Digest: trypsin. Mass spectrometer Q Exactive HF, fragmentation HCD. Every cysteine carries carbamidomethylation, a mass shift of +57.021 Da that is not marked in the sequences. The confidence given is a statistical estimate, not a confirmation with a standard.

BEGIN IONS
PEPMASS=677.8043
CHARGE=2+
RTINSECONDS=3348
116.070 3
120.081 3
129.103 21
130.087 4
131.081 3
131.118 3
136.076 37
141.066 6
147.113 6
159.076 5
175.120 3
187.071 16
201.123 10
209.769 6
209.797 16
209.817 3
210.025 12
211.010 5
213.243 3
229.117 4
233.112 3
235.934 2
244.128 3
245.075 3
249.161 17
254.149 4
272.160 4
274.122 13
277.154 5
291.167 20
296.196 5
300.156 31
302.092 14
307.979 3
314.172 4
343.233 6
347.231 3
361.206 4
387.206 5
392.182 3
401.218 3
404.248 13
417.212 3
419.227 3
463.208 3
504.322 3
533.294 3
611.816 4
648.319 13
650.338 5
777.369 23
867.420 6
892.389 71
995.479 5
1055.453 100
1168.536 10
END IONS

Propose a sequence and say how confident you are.
ADIYDEDELGSK
Probability correct: 99%
Could also be: nothing close

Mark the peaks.
1055.453 = y9, 892.389 = y8, 136.076 = Y immonium, 300.156 = b3, 777.369 = y7, 129.103 = y1-H2O, 291.167 = y3, 249.161 = int. IY-CO, 187.071 = b2, 648.319 = y6, 404.248 = y4, 1168.536 = y10, 201.123 = int. DI-CO, 147.113 = y1, 159.076 = a2, 277.154 = int. IY, 272.160 = a3, 130.087 = y1-NH3, 229.117 = int. DI, 245.075 = int. DE, 533.294 = y5, 392.182 = int. DIY

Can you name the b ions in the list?
b2 and b3.

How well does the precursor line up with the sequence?
m/z (calc) = 677.8041; error = +0.3 ppm.

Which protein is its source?
Elongation factor G (fusA, A0A3S6QT64, Liquorilactobacillus nagelii), residues 185 to 196; it is shared, with other genes numbering 1.